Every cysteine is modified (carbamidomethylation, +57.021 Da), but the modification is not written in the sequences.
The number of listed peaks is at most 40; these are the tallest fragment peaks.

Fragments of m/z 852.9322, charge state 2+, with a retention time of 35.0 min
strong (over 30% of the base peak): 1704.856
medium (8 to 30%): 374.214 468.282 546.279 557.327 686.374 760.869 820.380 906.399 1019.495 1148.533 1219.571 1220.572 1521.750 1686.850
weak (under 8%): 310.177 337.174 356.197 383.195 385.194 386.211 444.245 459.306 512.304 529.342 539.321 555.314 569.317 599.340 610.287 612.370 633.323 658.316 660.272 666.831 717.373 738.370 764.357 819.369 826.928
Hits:
#1 AISTLAELSGESSFHR [99%]
Mods: none
Theoretical neutral mass: 1703.8479 Da
Mass error: +1.2 ppm
Bonds covered: 8 of 15
Source protein: 2-oxoglutarate dehydrogenase E1 component (sucA, Q57AX5)
Location: 847-862
Organism: Brucella abortus
Residues the ladder does not order: A1-I2, S3-T4, G10-S12, S13-R16
Peak labels:
468.282 → b5-H2O+
539.321 → b6-H2O+
546.279 → y4+
557.327 → b6+
610.287 → y11++
658.316 → y12-NH3++
666.831 → y12++
686.374 → b7+
760.869 → y14++
819.369 → y7+
906.399 → y8+
1019.495 → y9+
1148.533 → y10+
1219.571 → y11+
1704.856 → precursor+

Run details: The biological source of the sample is Brucella abortus. Sample conditions: material: cell lysate; extract: Strep-tag affinity pull-down of MpcA (MagStrep XT beads). For digestion, trypsin was used. Instrument | timsTOF Pro.